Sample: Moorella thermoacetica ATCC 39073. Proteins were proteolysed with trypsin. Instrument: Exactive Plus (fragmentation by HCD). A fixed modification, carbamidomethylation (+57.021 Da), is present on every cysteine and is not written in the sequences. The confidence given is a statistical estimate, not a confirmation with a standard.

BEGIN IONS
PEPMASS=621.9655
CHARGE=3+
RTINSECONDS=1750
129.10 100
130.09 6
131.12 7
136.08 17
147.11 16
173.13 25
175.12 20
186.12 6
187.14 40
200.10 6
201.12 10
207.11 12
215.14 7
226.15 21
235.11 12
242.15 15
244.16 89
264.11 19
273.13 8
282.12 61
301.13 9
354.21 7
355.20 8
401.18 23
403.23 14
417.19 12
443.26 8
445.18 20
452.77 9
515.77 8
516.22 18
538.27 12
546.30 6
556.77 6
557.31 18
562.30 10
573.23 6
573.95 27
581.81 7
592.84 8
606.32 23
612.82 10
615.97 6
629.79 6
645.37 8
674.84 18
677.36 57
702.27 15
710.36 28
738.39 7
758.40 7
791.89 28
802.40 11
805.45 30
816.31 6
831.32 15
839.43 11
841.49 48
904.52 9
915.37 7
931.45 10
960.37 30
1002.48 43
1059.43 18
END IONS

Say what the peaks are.
* 147.11 = y1
* 244.16 = y2
* 443.26 = y4
* 606.32 = y5
* 677.36 = y6
* 805.45 = y7
* 403.23 = y7 2+
* 904.52 = y8
* 452.77 = y8 2+
* 581.81 = y10 2+
* 674.84 = y12 2+
* 710.36 = y13 2+
* 791.89 = y14 2+
* 573.95 = y15 3+
* 282.12 = b3
* 445.18 = b4
* 516.22 = b5
* 573.23 = b6
* 831.32 = b8
* 960.37 = b9
* 1059.43 = b10
* 629.79 = b12 2+
* 129.10 = y1-H2O
* 130.09 = y1-NH3
* 226.15 = y2-H2O
* 354.21 = y3-H2O
* 355.20 = y3-NH3
* 264.11 = b3-H2O
* 417.19 = a4
* 615.97 = prec-H2O 3+
* 200.10 = AQ internal
* 207.11 = YA-CO internal
* 235.11 = YA internal
* 273.13 = HY-CO internal
* 301.13 = HY internal
* 136.08 = immonium Y

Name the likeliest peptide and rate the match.
SGHYAGEEEVKAYAQPK - 0.99